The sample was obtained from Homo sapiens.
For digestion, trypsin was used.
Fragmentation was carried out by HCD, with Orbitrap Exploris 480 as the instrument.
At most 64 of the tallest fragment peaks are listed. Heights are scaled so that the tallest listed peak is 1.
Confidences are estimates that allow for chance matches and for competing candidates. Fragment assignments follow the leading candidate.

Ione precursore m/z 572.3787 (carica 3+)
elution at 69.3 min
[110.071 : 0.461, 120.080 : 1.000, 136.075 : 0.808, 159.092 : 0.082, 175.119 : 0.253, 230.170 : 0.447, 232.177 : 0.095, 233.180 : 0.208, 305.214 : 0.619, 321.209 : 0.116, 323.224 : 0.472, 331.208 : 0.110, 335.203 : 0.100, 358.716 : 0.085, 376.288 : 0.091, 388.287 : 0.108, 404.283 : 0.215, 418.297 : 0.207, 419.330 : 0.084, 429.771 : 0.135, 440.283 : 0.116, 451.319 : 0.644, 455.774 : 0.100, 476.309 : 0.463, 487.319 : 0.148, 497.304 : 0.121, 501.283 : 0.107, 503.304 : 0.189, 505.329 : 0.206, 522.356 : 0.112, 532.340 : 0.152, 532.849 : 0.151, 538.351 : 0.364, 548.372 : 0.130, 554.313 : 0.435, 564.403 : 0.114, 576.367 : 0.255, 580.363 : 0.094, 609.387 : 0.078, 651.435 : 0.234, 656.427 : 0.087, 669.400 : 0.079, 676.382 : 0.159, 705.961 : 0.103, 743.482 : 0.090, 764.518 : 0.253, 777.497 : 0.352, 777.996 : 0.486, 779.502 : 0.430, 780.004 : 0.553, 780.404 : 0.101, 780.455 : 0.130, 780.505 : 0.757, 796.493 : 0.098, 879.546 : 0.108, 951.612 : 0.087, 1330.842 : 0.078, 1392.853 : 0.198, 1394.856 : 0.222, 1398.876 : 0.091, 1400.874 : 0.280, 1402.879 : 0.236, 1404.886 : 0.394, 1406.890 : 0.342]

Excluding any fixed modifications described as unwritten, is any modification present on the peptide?
Yes. Modification list: a TMTpro tag on the N-terminus, a TMTpro tag on K2 and a TMTpro tag on K7.

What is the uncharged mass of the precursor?
That works out to 1714.114 Da: (m/z − 1.00728) × 3.

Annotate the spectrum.
y1 +K(+304.21) 451.319; y2 +S 538.351; y3 +L 651.435; y4 +I 764.518; y5 +D 879.546; y6 2+ +K(+304.21) 656.427; b1 +(+304.21)-V 404.283; b3 +K(+304.21)D 951.612; b3 2+ 476.309; b4 2+ +I 532.849; a1 376.288; whole tag 305.214

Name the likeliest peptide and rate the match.
(+304.21)-VK(+304.21)DILSK(+304.21)
Confidence: 0.99

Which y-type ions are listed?
y1, y2, y3, y4, y5 and y6.

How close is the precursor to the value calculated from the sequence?
The error is -1.8 ppm relative to the theoretical m/z of 572.3798.

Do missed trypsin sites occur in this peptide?
Uncut after K2; total 1.